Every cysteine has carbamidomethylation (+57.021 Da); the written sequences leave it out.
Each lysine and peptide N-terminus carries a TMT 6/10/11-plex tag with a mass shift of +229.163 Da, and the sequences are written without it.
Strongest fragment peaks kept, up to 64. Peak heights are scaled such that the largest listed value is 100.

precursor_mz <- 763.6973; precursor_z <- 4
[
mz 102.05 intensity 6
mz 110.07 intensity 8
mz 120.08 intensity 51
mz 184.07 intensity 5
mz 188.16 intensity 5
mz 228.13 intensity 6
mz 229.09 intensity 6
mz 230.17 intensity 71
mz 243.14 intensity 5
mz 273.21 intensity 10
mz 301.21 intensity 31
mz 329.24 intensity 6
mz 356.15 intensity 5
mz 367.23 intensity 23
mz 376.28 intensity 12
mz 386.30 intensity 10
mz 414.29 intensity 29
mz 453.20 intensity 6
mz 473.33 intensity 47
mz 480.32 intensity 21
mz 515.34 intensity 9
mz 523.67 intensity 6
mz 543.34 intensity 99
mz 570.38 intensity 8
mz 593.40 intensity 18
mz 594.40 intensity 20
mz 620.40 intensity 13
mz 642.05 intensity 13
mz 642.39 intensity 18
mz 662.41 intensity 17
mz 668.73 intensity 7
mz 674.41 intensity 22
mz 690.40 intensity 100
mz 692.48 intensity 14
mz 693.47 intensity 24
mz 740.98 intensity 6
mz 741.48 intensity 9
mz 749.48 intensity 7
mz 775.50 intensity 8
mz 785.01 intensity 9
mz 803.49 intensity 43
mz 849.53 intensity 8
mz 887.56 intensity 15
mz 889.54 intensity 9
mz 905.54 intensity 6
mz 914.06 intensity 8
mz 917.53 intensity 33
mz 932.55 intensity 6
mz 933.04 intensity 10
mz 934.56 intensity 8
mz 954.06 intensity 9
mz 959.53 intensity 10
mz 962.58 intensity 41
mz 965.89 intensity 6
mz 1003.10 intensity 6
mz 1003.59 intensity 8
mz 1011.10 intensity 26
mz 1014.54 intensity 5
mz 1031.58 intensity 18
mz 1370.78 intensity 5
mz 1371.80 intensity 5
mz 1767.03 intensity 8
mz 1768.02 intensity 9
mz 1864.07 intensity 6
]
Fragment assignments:
ion	m/z
y1 +K	376.28
y2 +P	473.33
y3 +F	620.40
y6 +PGI	887.56
y9++ +PRK	749.48
y10++ +A	785.01
y10+++	523.67
y11++ +E	849.53
y12++ +E	914.06
y13++ +P	962.58
y13+++	642.05
y14++ +P	1011.10
y14+++	674.41
b1 +A	301.21
b2 +I	414.29
b3 +E	543.34
b4 +F	690.40
b5 +L	803.49
b6 +N	917.53
b7 +N	1031.58
y9-NH3++	740.98
y12-NH3++	905.54
y13-NH3++	954.06
b7-NH3	1014.54
a1	273.21
a2	386.30
a3	515.34
a4	662.41
a6	889.54
a7	1003.59
int LN	228.13
int NN	229.09
int IE	243.14
int PEE	356.15
int PPEE	453.20
imm(E)	102.05
imm(F)	120.08
intact tag	230.17
y13+++ 13C	642.39
y9-NH3++ 13C	741.48
Proposed peptide: AIEFLNNPPEEAPRKPGIFPK
Probability correct: 0.99
Other candidates: none found
Theoretical neutral mass: 3050.7526 Da | Cleavages seen: 16 of 20 | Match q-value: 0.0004 | Neutral mass: 3050.760 Da

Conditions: Sample from Mus musculus. The sample: strain: C3H/10T1/2; material: cell lysate; extract: 4xS1m aptamer RNA pulldown, RNase A eluate. Proteins were cut into peptides with trypsin. Instrument = LTQ Orbitrap Elite; fragmentation = HCD.